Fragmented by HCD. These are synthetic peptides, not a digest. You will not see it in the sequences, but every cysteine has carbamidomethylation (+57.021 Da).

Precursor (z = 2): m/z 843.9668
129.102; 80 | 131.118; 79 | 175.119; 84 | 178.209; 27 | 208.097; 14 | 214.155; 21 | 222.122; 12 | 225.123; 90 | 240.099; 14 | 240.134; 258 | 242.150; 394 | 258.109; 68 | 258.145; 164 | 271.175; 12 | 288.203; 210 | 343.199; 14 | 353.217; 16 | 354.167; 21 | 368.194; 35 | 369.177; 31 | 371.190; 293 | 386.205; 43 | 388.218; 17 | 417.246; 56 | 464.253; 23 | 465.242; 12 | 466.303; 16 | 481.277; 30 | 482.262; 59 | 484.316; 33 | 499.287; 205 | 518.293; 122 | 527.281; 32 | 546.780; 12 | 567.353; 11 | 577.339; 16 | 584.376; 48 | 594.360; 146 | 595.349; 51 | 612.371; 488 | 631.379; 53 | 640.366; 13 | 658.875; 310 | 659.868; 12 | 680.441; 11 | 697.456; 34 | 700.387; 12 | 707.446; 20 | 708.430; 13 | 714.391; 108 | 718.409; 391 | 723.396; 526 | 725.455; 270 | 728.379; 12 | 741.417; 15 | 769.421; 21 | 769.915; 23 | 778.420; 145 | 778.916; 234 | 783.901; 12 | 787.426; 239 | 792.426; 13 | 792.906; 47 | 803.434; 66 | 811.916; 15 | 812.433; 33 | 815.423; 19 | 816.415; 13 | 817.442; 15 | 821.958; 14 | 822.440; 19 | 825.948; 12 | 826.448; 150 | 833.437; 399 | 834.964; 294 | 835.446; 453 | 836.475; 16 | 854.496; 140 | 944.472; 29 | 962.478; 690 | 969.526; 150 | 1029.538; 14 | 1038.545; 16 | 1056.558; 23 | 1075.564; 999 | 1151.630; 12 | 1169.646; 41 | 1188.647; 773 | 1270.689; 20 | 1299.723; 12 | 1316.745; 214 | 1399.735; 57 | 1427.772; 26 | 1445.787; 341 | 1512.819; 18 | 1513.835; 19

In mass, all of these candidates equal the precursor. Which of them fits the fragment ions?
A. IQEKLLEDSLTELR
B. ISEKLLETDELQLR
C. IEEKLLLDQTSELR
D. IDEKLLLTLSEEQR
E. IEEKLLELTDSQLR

Answer: A (IQEKLLEDSLTELR). Matched b and y ions per candidate: 27 for A, 6 for B, 7 for C, 3 for D and 5 for E.

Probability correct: 0.99
Interpreted peaks:
1075.564	y9
1188.647	y10
962.478	y8
723.396	y12++
612.371	b5
835.446	precursor-NH3++
833.437	y7
242.150	b2
718.409	y6
1445.787	y12
658.875	y11++
834.964	precursor-H2O++
371.190	b3
725.455	b6
240.134	int. EK-H2O
787.426	y13++
778.916	y13-NH3++
1316.745	y11
288.203	y2
499.287	b4
258.145	int. EK
969.526	b8
594.360	b5-H2O
778.420	y13-H2O++
854.496	b7
518.293	y4
714.391	y12-H2O++
225.123	b2-NH3
175.119	y1
258.109	int. QE
482.262	b4-NH3
1399.735	b12
417.246	y3
631.379	y5
595.349	b5-NH3
584.376	a5
386.205	int. QEK
1169.646	b10
368.194	int. QEK-H2O
697.456	a6
484.316	int. EKLL
481.277	b4-H2O
944.472	y8-H2O
1427.772	y12-H2O
1056.558	b9
354.167	b3-NH3
214.155	a2
707.446	b6-H2O
1270.689	b11
815.423	y7-H2O
1512.819	b13
1038.545	b9-H2O
343.199	a3
240.099	int. QE-H2O
816.415	y7-NH3
708.430	b6-NH3
1151.630	b10-H2O
1299.723	y11-NH3
271.175	y2-NH3